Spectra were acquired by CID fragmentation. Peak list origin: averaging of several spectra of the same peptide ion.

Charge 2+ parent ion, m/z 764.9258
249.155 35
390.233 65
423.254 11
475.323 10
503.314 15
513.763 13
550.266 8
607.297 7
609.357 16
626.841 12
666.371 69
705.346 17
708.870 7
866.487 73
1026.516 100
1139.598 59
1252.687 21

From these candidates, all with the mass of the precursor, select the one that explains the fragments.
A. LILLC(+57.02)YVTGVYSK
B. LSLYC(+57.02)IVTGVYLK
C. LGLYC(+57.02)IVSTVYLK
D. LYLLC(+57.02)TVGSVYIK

Candidate D. The b and y ion matches total 0 for A, 2 for B, 2 for C and 11 for D.

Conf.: 99%
Interpreted peaks: 249.155: a2, 390.233: b3, 423.254: y3, 475.323: a4, 503.314: b4, 513.763: y9²⁺, 550.266: int YLLC(+57.02), 609.357: y5, 626.841: y11²⁺, 666.371: y6, 866.487: y8, 1026.516: y9, 1139.598: y10, 1252.687: y11